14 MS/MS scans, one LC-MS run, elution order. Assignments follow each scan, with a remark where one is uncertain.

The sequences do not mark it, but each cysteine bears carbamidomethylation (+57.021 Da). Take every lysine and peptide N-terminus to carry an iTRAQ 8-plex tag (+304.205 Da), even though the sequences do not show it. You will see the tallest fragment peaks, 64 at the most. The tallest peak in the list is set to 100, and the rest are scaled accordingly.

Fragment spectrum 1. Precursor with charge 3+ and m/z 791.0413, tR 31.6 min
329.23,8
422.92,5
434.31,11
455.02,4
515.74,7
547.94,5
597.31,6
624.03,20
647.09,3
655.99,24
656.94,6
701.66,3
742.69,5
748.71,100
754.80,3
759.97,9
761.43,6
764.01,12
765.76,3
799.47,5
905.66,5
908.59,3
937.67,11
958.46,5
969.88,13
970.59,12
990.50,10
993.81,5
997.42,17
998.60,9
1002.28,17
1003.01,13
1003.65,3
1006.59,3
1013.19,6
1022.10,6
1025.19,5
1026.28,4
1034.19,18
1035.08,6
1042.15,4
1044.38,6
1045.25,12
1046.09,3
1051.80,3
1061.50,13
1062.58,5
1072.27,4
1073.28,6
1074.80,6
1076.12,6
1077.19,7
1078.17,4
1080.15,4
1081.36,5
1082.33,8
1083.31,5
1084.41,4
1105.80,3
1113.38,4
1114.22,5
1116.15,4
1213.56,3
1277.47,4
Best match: EYW(+31.99)MDSEGEM(+15.99)KPGR
Estimated probability: 65%
Next best: EYWM(+31.99)DSEGEM(+15.99)KPGR (prob. 25%); another sequence or form (prob. 10%)
These differ only in where the modification sits.
Observed mass: 2370.102 Da
Peaks accounted for, assuming the first: 329.23 y3; 434.31 b1; 547.94 y7^2; 597.31 b2; 655.99 y9^2; 761.43 y4; 908.59 y5; 969.88 y13^2; 1022.10 b11^2; 1061.50 b5; 1062.58 b5 isotope; 1277.47 b7

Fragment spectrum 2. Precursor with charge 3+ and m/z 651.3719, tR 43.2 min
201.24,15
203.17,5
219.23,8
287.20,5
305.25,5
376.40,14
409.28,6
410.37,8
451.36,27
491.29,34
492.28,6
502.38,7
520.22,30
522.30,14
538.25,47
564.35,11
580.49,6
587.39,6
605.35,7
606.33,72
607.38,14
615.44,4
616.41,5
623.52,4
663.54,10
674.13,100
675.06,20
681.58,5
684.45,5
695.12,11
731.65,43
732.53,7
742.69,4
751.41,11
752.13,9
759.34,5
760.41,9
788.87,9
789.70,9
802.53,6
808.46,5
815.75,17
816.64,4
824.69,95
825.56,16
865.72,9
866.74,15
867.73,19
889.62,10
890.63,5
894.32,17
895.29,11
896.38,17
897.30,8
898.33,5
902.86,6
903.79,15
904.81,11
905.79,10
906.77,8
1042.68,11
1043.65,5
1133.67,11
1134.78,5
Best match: ADDGRPFPQ(+0.98)VIK
Estimated probability: 95%
Next best: none
Modified residues: deamidation on Q9 | Matched intensity: 42% | Observed mass: 1951.094 Da
Peaks accounted for: 376.40 b1; 410.37 b5^2; 451.36 y1; 491.29 b2; 492.28 b2 isotope; 564.35 y2; 606.33 b3; 607.38 b3 isotope; 663.54 y3; 674.13 y9^2; 695.12 b10^2; 731.65 y10^2; 751.41 b11^2; 788.87 y11^2; 889.62 y5; 890.63 y5 isotope; 1133.67 y7; 1134.78 y7 isotope

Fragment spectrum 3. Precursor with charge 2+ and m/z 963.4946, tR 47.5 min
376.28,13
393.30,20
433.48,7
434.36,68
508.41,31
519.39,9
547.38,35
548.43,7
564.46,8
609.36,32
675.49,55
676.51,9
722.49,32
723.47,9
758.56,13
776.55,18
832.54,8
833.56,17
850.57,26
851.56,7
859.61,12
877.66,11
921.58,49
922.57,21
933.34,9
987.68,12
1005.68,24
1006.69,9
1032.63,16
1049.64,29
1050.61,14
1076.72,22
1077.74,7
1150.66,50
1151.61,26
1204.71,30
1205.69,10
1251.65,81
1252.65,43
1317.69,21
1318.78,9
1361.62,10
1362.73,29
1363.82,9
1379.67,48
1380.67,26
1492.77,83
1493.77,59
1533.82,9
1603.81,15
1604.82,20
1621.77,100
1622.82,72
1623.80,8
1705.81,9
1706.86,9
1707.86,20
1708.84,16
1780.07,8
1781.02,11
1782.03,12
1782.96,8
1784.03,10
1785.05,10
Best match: ELQTTQAQLSEW(+31.99)R
Estimated probability: 90%
Next best: none
Modified residues: dioxidation on W12 | Matched intensity: 74% | Observed mass: 1924.975 Da
Peaks accounted for: 376.28 y2-NH3; 393.30 y2; 434.36 b1; 519.39 a2; 547.38 b2; 548.43 b2 isotope; 609.36 y4; 675.49 b3; 676.51 b3 isotope; 722.49 y5; 723.47 y5 isotope; 758.56 b4-H2O; 776.55 b4; 832.54 y6-H2O; 833.56 y6-NH3; 850.57 y6; 851.56 y6 isotope; 859.61 b5-H2O; 877.66 b5; 921.58 y7; 922.57 y7 isotope; 987.68 b6-H2O; 1005.68 b6; 1006.69 b6 isotope; 1032.63 y8-NH3; 1049.64 y8; 1050.61 y8 isotope; 1076.72 b7; 1077.74 b7 isotope; 1150.66 y9; 1151.61 y9 isotope; 1204.71 b8; 1205.69 b8 isotope; 1251.65 y10; 1252.65 y10 isotope; 1317.69 b9; 1318.78 b9 isotope; 1362.73 y11-NH3; 1363.82 y11-NH3 isotope; 1379.67 y11; 1380.67 y11 isotope; 1492.77 y12; 1493.77 y12 isotope; 1533.82 b11

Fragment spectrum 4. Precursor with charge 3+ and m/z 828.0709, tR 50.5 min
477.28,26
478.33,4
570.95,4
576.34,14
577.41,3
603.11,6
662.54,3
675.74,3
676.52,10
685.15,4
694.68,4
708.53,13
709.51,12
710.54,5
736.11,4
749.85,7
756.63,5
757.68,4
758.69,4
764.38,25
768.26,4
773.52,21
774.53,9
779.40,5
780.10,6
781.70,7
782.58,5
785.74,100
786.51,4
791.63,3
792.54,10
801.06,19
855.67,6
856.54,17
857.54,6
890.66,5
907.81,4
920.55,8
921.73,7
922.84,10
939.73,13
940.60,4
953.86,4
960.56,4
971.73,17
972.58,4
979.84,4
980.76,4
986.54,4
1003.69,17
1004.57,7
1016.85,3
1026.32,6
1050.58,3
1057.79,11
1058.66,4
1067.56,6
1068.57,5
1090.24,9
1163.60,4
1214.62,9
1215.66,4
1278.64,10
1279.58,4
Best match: GDVPM(+15.99)TEIDHFM(+31.99)PLLMQR
Estimated probability: 70%
Next best: GDVPM(+15.99)TEIDHFMPLLM(+31.99)QR (prob. 15%); another sequence or form (prob. 15%)
These differ only in where the modification sits.
Observed mass: 2481.191 Da
Peaks accounted for, assuming the first: 477.28 b2; 478.33 b2 isotope; 576.34 b3; 577.41 b3 isotope; 708.53 b10^2; 920.55 y7; 1003.69 y16^2; 1067.56 y8; 1068.57 y8 isotope; 1163.60 b8; 1278.64 b9; 1279.58 b9 isotope

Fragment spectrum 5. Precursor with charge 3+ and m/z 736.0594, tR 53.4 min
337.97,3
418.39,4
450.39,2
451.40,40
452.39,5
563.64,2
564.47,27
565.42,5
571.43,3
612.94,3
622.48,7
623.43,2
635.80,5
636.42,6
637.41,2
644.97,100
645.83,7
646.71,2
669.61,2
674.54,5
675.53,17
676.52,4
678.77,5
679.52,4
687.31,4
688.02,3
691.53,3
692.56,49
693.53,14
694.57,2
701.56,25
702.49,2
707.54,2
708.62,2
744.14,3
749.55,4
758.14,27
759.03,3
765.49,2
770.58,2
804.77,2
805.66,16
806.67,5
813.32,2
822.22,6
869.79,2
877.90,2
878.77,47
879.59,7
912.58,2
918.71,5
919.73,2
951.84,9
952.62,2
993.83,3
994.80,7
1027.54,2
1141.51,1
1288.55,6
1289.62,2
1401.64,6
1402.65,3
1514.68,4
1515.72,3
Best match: unknown
Observed mass: 2205.156 Da

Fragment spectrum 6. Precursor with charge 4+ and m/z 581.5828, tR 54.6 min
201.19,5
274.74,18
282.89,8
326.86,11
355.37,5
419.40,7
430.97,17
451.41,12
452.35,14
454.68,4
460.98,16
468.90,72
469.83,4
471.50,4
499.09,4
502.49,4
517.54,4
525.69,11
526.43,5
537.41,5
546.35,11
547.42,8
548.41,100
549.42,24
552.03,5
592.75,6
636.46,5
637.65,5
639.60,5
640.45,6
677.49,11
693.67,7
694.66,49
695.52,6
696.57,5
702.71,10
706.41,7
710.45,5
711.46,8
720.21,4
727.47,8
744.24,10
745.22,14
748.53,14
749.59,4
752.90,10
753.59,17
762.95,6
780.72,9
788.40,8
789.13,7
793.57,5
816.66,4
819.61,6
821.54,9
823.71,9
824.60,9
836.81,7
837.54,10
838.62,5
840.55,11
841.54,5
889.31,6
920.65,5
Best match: M(+31.99)IAGQVLDINLAAEPK
Estimated probability: 85%
Next best: another sequence or form (prob. 15%)
Modified residues: dioxidation on M1 | Matched intensity: 50% | Observed mass: 2322.302 Da
Peaks accounted for: 274.74 y2^2; 326.86 b3^2; 451.41 y1; 468.90 b6^2; 548.41 y2; 549.42 y2 isotope; 677.49 y3; 694.66 y10^2; 744.24 y11^2 or b11-H2O^2; 748.53 y4; 749.59 y4 isotope; 752.90 b11^2; 819.61 y5; 837.54 b5; 838.62 b5 isotope

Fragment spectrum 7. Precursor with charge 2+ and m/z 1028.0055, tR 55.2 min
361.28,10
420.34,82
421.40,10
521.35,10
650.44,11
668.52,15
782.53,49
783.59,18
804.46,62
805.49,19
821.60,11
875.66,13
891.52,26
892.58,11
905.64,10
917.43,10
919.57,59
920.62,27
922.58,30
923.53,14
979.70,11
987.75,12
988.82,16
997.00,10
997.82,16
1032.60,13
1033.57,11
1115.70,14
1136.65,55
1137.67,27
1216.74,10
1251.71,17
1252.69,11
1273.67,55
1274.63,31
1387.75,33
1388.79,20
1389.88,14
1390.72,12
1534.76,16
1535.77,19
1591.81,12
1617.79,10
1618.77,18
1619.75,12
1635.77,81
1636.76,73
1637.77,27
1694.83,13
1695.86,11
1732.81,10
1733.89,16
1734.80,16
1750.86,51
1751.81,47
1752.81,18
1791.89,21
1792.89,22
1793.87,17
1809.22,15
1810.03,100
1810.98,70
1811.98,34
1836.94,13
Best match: DTFNHLTTW(+31.99)LEDAR
Estimated probability: 85%
Next best: another sequence or form (prob. 15%)
Modified residues: dioxidation on W9 | Matched intensity: 72% | Observed mass: 2053.996 Da
Peaks accounted for: 361.28 y3; 420.34 b1; 421.40 b1 isotope; 521.35 b2; 650.44 b3-H2O; 668.52 b3; 782.53 b4; 783.59 b4 isotope; 804.46 y6-NH3; 805.49 y6-NH3 isotope; 821.60 y6; 891.52 a5; 905.64 b12^2; 919.57 b5; 920.62 b5 isotope; 922.58 y7; 923.53 y7 isotope; 1032.60 b6; 1115.70 b7-H2O; 1136.65 y9; 1137.67 y9 isotope; 1216.74 b8-H2O; 1273.67 y10; 1274.63 y10 isotope; 1387.75 y11; 1388.79 y11 isotope; 1534.76 y12; 1535.77 y12 isotope; 1617.79 y13-H2O; 1618.77 y13-NH3; 1619.75 y13-NH3 isotope; 1635.77 y13; 1636.76 y13 isotope; 1694.83 b11; 1695.86 b11 isotope; 1791.89 b12-H2O; 1810.03 b12; 1810.98 b12 isotope

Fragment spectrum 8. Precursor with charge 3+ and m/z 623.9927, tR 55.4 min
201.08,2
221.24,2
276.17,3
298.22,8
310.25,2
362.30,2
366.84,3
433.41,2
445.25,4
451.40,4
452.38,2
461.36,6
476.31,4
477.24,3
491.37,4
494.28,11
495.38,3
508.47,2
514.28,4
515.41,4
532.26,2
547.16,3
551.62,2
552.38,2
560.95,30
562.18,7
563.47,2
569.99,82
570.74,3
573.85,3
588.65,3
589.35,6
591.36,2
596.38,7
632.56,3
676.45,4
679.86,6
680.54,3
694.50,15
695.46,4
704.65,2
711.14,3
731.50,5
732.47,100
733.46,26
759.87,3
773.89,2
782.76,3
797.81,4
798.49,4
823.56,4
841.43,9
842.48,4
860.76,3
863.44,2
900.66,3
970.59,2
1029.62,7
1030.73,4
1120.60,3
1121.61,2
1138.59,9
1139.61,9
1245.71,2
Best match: GEAGIPAEFSIW(+31.99)TR
Estimated probability: 90%
Next best: none
Modified residues: dioxidation on W12 | Matched intensity: 72% | Observed mass: 1868.956 Da
Peaks accounted for: 276.17 y2; 362.30 b1; 476.31 y3-H2O; 491.37 b2; 494.28 y3; 495.38 y3 isotope; 560.95 y9-H2O^2; 569.99 y9^2; 591.36 a4; 632.56 b10^2; 676.45 y5-H2O; 694.50 y5; 695.46 y5 isotope; 732.47 b5; 733.46 b5 isotope; 841.43 y6; 842.48 y6 isotope; 900.66 b7; 970.59 y7; 1029.62 b8; 1030.73 b8 isotope; 1120.60 y9-H2O; 1138.59 y9; 1139.61 y9 isotope; 1245.71 b10-H2O

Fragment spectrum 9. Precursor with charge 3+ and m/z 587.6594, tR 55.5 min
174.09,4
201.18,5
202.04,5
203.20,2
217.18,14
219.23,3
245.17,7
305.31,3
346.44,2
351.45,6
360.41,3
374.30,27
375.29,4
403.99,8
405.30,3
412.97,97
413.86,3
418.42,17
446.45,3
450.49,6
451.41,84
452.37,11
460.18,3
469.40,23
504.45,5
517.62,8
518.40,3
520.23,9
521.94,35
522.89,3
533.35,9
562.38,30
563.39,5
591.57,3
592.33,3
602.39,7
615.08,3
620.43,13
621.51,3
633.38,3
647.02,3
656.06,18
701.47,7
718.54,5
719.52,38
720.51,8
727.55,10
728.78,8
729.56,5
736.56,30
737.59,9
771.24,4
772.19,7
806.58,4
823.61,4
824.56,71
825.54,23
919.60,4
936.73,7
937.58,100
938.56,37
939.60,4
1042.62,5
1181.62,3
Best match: IDSVW(+31.99)PFEK
Estimated probability: 90%
Next best: none
Modified residues: dioxidation on W5 | Matched intensity: 76% | Observed mass: 1759.956 Da
Peaks accounted for: 360.41 b4^2; 403.99 y4-H2O^2; 412.97 y4^2; 418.42 b1; 451.41 y1; 452.37 y1 isotope; 469.40 b5^2; 517.62 b6^2; 521.94 y5^2; 533.35 b2; 562.38 y6-H2O^2 or y2-H2O; 591.57 b7^2; 602.39 b3-H2O; 615.08 y7^2; 620.43 b3; 621.51 b3 isotope; 647.02 b8-H2O^2; 656.06 b8^2; 701.47 b4-H2O; 719.52 b4; 720.51 b4 isotope; 727.55 y3; 806.58 y4-H2O; 824.56 y4; 825.54 y4 isotope; 919.60 b5-H2O; 937.58 b5; 938.56 b5 isotope; 1042.62 y5; 1181.62 b7

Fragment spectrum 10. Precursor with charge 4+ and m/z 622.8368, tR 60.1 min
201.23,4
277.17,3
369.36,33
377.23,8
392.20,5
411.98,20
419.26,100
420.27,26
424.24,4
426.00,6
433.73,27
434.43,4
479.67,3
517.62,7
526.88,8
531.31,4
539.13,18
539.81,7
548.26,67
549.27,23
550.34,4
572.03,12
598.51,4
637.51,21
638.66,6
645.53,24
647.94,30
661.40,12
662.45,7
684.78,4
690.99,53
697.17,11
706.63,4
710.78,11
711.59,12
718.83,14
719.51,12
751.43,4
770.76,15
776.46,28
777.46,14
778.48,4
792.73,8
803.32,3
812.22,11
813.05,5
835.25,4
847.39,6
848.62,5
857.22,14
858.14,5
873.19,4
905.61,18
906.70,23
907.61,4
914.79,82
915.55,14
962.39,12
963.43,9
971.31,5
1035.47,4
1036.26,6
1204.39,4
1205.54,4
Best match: KIP(+15.99)NPDFFEDLEPFR
Estimated probability: 60%
Next best: KIPNP(+15.99)DFFEDLEPFR (prob. 10%); another sequence or form (prob. 30%)
These differ only in where the modification sits.
Observed mass: 2487.318 Da
Peaks accounted for, assuming the first: 369.36 b1^2; 419.26 y3; 420.27 y3 isotope; 426.00 b2^2; 526.88 y8^2; 531.31 y4-NH3; 548.26 y4; 549.27 y4 isotope; 645.53 b6^2; 661.40 y5; 706.63 y11^2; 718.83 b7^2; 776.46 y6; 777.46 y6 isotope; 792.73 b8^2; 857.22 b9^2; 905.61 y7 or b10-H2O^2; 914.79 b10^2; 971.31 b11^2

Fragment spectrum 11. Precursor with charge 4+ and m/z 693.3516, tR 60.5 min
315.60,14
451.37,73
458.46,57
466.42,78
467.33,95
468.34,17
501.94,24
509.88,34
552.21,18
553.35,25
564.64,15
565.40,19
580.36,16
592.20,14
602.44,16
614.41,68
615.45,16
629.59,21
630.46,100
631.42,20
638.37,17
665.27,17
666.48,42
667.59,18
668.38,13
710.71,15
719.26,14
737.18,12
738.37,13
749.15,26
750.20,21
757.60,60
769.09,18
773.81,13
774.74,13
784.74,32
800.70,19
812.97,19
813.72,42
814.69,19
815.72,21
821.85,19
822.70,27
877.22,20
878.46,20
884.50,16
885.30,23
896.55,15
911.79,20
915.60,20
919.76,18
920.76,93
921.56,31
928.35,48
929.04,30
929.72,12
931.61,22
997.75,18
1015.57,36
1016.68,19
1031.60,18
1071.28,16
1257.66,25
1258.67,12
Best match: TFIFSDLEYM(+15.99)GQSP(+15.99)GFYK
Estimated probability: 60%
Next best: another sequence or form (prob. 40%)
Observed mass: 2769.377 Da
Peaks accounted for: 451.37 y1; 466.42 y5^2; 509.88 y6^2; 553.35 b2; 602.44 y8^2; 614.41 y2; 615.45 y2 isotope; 638.37 a3; 666.48 b3; 667.59 b3 isotope; 757.60 y10^2; 784.74 b10^2; 812.97 b11^2 or y11-H2O^2; 821.85 y11^2; 877.22 b12^2; 920.76 b13^2; 931.61 y5; 1015.57 b6; 1016.68 b6 isotope; 1257.66 b8; 1258.67 b8 isotope

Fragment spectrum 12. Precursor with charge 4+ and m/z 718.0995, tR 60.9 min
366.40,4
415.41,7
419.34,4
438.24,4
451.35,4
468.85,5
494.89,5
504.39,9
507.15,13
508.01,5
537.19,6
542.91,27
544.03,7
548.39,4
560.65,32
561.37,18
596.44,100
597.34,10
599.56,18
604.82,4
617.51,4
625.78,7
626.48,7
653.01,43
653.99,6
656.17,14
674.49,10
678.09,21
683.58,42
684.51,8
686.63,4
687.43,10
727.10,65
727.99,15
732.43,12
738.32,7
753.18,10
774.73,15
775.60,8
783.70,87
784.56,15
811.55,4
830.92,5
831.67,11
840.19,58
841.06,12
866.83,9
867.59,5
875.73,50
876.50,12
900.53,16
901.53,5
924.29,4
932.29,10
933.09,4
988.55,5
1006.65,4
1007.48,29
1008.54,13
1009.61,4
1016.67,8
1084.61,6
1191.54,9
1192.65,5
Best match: NECDP(+15.99)ALALLSDYVLHNSNTM(+15.99)R
Estimated probability: 70%
Next best: another sequence or form (prob. 30%)
Observed mass: 2868.369 Da
Peaks accounted for: 419.34 b1; 438.24 y7^2; 494.89 y8^2; 504.39 b6^2; 537.19 y4; 548.39 b2; 560.65 y14^3; 596.44 b8^2; 625.78 y10^2; 653.01 b9^2; 674.49 y11-H2O^2; 683.58 y11^2; 727.10 y12^2; 738.32 y6; 753.18 b11^2; 783.70 y13^2; 840.19 y14^2; 875.73 y15^2; 932.29 y16^2; 988.55 y8; 1007.48 b6; 1008.54 b6 isotope; 1191.54 b8; 1192.65 b8 isotope

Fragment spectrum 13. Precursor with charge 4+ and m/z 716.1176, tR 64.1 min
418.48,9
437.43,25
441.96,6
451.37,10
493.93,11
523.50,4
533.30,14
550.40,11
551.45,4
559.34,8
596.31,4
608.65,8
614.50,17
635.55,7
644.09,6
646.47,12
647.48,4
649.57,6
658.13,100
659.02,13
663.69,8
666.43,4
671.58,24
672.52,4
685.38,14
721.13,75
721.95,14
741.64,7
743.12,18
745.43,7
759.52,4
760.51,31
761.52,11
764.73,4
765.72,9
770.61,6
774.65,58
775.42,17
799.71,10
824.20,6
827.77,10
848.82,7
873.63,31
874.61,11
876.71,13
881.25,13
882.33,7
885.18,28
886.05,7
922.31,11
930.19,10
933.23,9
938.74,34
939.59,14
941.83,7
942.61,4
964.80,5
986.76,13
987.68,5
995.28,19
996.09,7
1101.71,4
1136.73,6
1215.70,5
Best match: no confident match
Observed mass: 2860.441 Da

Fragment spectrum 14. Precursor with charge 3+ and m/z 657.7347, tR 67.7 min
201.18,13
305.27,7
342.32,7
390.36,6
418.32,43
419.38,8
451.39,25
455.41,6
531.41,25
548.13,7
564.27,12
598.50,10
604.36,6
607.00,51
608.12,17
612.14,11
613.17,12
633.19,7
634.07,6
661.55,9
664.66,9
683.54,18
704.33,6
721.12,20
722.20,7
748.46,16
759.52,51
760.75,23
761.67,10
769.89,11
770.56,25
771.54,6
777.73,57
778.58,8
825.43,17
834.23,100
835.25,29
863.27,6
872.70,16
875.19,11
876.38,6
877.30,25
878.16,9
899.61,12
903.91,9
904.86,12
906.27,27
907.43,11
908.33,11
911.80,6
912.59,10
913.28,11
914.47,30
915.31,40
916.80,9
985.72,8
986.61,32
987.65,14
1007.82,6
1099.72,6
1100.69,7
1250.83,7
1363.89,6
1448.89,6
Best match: IILDLISESPIK with a sodium ion in place of a proton (+21.982 Da) (unlocalised)
Estimated probability: 90%
Next best: none
Observed mass: 1970.182 Da
Peaks accounted for: 390.36 a1; 418.32 b1; 419.38 b1 isotope; 451.39 y1; 531.41 b2; 607.00 y8^2; 661.55 y3; 664.66 y9^2; 704.33 b10^2; 721.12 y10^2; 748.46 y4; 759.52 b4; 777.73 y11^2; 872.70 b5; 899.61 y5; 985.72 b6; 986.61 y6; 987.65 y6 isotope; 1099.72 y7

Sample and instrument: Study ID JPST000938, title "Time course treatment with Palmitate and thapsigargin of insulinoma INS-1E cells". Material from Rattus rattus was analysed. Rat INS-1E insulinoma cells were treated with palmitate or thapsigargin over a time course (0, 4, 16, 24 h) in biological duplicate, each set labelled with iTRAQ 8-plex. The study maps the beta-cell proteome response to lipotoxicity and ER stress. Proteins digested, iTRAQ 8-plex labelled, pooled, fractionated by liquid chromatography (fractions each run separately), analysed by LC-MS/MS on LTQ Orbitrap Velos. Sample details: material: INS-1E insulinoma cells; strain: INS-1E. Protein cleavage by trypsin. The fragmentation method was CID, and the measurements were made on LTQ Orbitrap Velos. Low-resolution MS/MS; allow 0.5 m/z on fragment masses.